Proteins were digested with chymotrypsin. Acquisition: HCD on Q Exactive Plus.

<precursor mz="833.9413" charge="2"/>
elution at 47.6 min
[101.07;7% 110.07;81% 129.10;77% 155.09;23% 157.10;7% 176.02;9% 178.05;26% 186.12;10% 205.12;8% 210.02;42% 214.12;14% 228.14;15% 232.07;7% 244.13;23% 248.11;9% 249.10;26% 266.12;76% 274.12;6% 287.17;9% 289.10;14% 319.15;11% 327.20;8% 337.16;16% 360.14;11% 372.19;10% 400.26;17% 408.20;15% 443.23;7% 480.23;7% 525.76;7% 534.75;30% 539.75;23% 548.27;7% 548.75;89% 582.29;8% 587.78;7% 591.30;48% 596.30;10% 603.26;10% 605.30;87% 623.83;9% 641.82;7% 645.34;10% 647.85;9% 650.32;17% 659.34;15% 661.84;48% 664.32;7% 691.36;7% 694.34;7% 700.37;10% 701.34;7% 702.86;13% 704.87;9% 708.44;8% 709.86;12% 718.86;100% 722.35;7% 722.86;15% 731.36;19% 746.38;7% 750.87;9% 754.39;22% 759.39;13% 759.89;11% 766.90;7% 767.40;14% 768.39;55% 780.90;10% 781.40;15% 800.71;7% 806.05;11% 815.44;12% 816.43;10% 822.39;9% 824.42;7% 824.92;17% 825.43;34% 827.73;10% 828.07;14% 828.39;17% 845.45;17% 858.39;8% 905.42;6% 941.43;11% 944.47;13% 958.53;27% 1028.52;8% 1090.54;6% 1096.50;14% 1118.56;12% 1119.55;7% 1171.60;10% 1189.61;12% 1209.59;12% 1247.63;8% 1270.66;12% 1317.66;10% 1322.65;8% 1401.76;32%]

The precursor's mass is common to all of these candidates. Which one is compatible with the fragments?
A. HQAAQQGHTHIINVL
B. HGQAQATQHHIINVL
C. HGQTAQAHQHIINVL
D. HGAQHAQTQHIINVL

A, which is HQAAQQGHTHIINVL. b and y ion matches: 15 for A, 11 for B, 10 for C and 12 for D.

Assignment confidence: high, 99%
Assignments:
  101.07 imm. Q
  110.07 imm. H
  186.12 int. NV-CO
  214.12 int. NV
  228.14 int. IN
  248.11 b2-H2O
  249.10 b2-NH3
  266.12 b2
  319.15 b3-H2O
  327.20 y3-H2O
  337.16 b3
  408.20 b4
  480.23 b9^2
  539.75 b10-H2O^2
  548.75 b10^2
  596.30 b11-H2O^2
  605.30 b11^2
  661.84 b12^2
  664.32 b6
  708.44 y6
  709.86 b13-H2O^2
  718.86 b13^2
  759.39 b14-H2O^2
  759.89 b14-NH3^2
  768.39 b14^2
  825.43 precursor-NH3^2
  858.39 b8
  941.43 b9-H2O
  1096.50 b10
  1209.59 b11
  1401.76 y13